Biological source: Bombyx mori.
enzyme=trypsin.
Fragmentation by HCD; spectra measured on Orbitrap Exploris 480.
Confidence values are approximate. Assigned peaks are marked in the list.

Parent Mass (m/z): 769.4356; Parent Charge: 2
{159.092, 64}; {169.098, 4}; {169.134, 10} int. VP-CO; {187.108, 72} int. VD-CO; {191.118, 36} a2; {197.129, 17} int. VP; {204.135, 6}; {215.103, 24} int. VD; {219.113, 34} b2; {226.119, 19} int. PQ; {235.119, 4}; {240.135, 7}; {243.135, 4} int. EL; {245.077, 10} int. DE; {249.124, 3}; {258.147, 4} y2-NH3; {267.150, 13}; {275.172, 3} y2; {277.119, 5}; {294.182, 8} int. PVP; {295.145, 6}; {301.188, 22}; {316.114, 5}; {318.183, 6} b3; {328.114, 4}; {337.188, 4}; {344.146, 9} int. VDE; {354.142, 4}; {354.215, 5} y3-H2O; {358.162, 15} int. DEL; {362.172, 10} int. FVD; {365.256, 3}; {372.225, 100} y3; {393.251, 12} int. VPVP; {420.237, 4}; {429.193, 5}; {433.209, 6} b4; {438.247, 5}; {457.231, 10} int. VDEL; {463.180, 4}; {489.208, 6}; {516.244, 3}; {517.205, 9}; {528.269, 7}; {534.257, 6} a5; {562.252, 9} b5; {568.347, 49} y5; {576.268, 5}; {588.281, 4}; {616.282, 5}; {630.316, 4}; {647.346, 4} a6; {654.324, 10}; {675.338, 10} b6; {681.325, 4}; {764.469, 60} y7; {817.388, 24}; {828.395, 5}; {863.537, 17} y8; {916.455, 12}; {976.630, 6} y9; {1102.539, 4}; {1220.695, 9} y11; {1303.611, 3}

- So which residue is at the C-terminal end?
  Lysine, K.

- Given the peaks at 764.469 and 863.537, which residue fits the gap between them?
  The separation is 99.068, consistent with valine (V) at residue mass 99.068.

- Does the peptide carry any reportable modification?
  No modifications to list.

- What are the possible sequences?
  AFVDELVPVPVPQK (99%)